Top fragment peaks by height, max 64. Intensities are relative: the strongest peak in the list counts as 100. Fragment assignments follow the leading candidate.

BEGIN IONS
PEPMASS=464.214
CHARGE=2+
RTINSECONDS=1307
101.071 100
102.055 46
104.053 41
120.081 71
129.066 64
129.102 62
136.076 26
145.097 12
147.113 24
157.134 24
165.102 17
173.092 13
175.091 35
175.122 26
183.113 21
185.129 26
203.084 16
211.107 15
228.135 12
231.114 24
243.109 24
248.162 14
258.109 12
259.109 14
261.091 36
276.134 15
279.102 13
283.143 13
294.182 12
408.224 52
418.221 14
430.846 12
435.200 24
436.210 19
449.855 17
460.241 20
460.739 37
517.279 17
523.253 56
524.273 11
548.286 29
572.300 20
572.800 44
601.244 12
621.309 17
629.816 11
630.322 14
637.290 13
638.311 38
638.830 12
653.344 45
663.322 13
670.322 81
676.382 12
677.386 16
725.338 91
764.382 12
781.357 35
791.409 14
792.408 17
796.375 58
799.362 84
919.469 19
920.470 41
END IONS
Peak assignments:
- y1, 147.113
- y2, 294.182
- y4, 408.224
- y5, 523.253
- y6, 670.322
- y7, 799.362
- b2, 129.066
- b3, 258.109
- y1-H2O, 129.102
- y7-H2O, 781.357
- a2, 101.071
- imm E, 102.055
- imm F, 120.081
Top hit: GAEFDGGFK
Conf.: confident, 99%
Molecular formula: C42H58N10O14
Calculated mass: 926.4134 Da
Cleavages seen: 6 of 8
Organism: Cellulophaga lytica
Order not shown by the fragments: G1-A2
Apparently also in the isolation window: LNQLGADKLMER [z=3] - b2 228.135, y3 435.200, y4 548.286, y5 676.382, y6 791.409, y8 919.469

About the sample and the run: The study's record names Cellulophaga lytica and Pseudosulfitobacter pseudonitzschiae. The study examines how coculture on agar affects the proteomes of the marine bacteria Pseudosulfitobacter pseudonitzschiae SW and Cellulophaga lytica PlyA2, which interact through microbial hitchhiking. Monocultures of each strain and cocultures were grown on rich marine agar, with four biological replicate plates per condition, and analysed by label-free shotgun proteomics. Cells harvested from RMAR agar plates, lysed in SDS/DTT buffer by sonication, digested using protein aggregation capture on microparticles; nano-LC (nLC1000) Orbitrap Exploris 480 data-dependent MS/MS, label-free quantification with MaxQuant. Experimental condition: material: cells from agar colonies; medium: RMAR agar (1.2% agar). The protease here was trypsin. Precursors were fragmented using HCD; instrument: Orbitrap Exploris 480.